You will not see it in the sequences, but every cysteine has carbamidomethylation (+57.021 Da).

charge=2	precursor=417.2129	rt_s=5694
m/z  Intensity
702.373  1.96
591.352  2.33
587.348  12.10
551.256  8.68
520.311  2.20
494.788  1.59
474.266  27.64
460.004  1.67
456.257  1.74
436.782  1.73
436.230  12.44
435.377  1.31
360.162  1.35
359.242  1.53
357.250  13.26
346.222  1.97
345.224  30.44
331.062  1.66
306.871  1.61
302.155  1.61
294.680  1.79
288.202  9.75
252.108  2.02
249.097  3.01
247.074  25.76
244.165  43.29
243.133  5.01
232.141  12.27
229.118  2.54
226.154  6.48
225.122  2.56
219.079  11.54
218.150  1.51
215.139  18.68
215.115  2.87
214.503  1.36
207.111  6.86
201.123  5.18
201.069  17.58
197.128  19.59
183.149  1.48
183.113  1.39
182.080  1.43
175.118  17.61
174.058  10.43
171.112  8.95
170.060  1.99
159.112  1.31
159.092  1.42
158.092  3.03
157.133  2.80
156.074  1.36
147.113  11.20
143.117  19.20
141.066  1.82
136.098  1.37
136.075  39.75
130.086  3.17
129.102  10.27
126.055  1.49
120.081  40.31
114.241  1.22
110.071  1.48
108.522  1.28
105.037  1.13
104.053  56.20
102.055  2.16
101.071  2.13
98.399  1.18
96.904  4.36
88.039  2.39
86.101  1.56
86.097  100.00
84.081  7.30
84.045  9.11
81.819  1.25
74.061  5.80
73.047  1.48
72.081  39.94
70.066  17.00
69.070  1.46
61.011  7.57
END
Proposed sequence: DMLEVAR (prob. 0.75)
Precursor neutral mass: 832.411 Da
Identified fragments:
immonium V 72.081
immonium E-H2O 84.045
immonium L/I 86.097
a1 88.039
immonium E 102.055
immonium M 104.053
int(VA-CO) 143.117
y1-NH3 158.092
int(VA) 171.112
y1 175.118
int(EV-CO) 201.123
int(LE-CO) 215.139
a2 219.079
int(LE-H2O) 225.122
int(EV) 229.118
int(LE) 243.133
b2 247.074
y3 345.224
b3 360.162
y4-H2O 456.257
y4 474.266
y5 587.348

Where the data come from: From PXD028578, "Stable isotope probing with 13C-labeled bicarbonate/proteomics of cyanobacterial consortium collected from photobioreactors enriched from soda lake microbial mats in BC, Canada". Peptides were generated by digestion with trypsin. The fragmentation method was HCD, and the measurements were made on Q Exactive.